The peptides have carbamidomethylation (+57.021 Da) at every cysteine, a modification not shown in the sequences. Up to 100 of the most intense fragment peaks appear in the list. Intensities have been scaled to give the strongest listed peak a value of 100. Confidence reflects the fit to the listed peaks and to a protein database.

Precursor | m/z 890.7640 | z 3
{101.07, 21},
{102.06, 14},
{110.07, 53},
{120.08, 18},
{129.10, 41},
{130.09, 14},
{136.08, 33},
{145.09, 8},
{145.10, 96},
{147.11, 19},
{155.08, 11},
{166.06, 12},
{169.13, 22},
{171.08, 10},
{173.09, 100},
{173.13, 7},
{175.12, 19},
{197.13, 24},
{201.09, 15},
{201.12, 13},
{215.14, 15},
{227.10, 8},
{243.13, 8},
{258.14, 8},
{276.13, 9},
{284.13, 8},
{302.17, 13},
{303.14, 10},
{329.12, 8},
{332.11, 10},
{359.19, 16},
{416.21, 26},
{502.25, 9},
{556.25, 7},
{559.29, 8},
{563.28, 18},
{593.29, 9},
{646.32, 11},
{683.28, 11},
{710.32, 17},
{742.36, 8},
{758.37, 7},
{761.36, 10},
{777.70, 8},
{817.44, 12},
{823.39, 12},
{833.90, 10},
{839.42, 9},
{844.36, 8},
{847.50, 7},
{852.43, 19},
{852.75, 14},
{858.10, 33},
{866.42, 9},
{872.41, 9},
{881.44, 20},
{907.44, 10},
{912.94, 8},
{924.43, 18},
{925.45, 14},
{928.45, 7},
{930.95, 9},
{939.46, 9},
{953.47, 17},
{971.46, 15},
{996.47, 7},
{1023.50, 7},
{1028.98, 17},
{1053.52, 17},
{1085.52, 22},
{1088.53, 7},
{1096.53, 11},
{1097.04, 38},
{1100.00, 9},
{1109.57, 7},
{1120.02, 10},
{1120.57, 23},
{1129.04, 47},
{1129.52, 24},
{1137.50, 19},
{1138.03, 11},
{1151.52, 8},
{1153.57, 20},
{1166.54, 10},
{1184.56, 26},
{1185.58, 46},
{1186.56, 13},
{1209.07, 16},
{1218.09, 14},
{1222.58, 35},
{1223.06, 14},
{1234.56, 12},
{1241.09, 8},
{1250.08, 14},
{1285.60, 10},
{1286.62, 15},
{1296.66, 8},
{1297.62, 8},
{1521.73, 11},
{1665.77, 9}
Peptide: TAELSLDQFHDKTPYTIM(ox)FGPDK [secure]
Chemical formula: C120H180N28O39S | Theoretical neutral mass: 2669.2683 Da | Precursor error: +0.7 ppm | Explained intensity: 40% | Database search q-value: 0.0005 | Protein match: Calnexin (Canx, P35564) | Residues: 172-194 | Observed mass: 2669.270 Da | Residues the ladder does not order: T1-A2, E3-S5, L6-F9, H10-K12, P14-Y15, P21-D22
Labelled peaks:
- imm. Q, 101.07
- imm. E, 102.06
- imm. H, 110.07
- imm. F, 120.08
- y1-H2O, 129.10
- y1-NH3, 130.09
- imm. Y, 136.08
- a2, 145.10
- y1, 147.11
- b2-H2O, 155.08
- b2, 173.09
- b3-H2O, 284.13
- y3, 359.19
- y4, 416.21
- b5, 502.25
- y5, 563.28
- y6-CH4SO, 646.32
- y6, 710.32
- y7, 823.39
- y8-NH3, 907.44
- y8, 924.43
- y19-NH3²⁺, 1120.02
- y10-CH4SO, 1120.57
- y10-H2O, 1166.54
- y10, 1184.56
- y21-NH3²⁺, 1241.09
- y11, 1285.60
- y14, 1665.77

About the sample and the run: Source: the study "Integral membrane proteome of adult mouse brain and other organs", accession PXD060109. The analysed material came from Mus musculus. Conditions of this sample: genotype: wild type; material: heart; extract: integral membrane fraction (carbonate-extracted); time: adult. Digestion of the proteins employed trypsin.